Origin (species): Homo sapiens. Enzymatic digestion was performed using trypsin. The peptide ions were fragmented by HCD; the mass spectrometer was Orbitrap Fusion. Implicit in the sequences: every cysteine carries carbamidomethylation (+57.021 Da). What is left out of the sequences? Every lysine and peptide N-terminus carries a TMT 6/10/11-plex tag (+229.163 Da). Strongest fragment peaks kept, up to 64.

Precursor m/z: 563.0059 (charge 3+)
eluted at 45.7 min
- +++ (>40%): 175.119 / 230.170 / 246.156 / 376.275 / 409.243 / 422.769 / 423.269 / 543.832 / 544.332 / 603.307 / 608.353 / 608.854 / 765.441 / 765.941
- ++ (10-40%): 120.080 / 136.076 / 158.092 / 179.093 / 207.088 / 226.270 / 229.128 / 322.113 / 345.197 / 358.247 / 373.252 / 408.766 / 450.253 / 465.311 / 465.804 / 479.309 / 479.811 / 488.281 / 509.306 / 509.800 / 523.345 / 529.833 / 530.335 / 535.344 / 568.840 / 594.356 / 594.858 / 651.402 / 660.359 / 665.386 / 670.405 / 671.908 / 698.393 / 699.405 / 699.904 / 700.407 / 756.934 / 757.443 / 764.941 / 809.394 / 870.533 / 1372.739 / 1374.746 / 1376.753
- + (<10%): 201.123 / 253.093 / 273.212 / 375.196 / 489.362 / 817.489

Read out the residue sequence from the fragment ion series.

Precursor m/z 563.0059 at 3+ works out to 1685.996 Da neutral mass.

y fragments, read from the C-terminus, starting with one water and one proton (19.018):
y1 376.275: +357.257 = K(+229.16)
y2 523.345: +147.070 = F
y3 670.405: +147.060 = F
y4 757.443: +87.038 = S
y5 870.533: +113.090 = L/I
The whole peptide (MH+) lies 816.47 above the last y ion, matching a stretch that the mass alone does not identify

Here is the b series, read from the N-terminus and starting from a proton (1.007):
b1 345.197: +344.190 = D with the terminal +229.16
b3 817.489: +472.292 = a gap consistent with D + K(+229.16)

So far the sequence reads D<gap 472.292>LSFFK, with masses in place of the unread parts. Mass does not tell L from I, so L stands for either.

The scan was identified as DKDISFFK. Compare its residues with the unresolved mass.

The gap of 472.292 is K(+229.16)D, calculated 472.285.
Calculated mass 1685.996 Da; observed 1685.996 Da.

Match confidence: 99%
Ion assignments: Imm-F = 120.08, tag ion = 230.17, b1 = 345.20, y1 = 376.28, b3++ = 409.24, b5++ = 509.31, y2 = 523.35, y3 = 670.41, y7++ = 671.91, y4 = 757.44, b3 = 817.49, y5 = 870.53